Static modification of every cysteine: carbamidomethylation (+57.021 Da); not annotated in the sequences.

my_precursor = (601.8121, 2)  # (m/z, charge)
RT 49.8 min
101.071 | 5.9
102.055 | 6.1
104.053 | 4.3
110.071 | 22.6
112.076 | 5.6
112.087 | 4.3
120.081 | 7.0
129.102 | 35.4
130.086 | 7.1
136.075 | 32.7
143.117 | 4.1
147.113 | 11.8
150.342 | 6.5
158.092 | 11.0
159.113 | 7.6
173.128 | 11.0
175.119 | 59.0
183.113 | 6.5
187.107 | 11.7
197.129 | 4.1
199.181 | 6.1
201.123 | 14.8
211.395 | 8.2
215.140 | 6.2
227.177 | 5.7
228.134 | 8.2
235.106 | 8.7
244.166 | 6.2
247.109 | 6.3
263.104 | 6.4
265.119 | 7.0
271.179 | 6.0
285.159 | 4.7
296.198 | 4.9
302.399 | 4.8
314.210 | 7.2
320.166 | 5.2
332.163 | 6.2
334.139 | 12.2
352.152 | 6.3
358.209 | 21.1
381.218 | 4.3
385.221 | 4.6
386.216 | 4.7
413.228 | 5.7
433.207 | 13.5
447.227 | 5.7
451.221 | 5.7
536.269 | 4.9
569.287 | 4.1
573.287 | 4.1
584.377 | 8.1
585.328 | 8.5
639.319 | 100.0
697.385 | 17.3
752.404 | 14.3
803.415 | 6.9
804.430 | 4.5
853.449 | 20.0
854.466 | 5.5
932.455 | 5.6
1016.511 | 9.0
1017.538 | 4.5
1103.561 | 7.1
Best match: VSYTIPETHR
Estimated probability: 0.99
PTMs: none; Calculated mass: 1201.6091 Da; Precursor mass error: +0.4 ppm; Share of listed intensity explained: 56%; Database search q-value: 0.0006; Measured neutral mass: 1201.610 Da
Annotation:
102.055: imm E
110.071: imm H
112.087: imm R-NH3
136.075: imm Y
158.092: y1-NH3
159.113: a2
175.119: y1
187.107: b2
197.129: int. TI-H2O
215.140: int. TI
247.109: int. YT-H2O
265.119: int. YT
320.166: y5 2+
332.163: b3-H2O
334.139: int. SYT-H2O
352.152: int. SYT
413.228: y3
433.207: b4-H2O
451.221: b4
639.319: y5
752.404: y6
853.449: y7
854.466: y7 M+1
1016.511: y8
1103.561: y9

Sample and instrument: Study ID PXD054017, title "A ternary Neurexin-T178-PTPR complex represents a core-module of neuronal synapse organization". The study covers Mus musculus and Rattus norvegicus. Digestion was done with trypsin. Fragmentation used: HCD.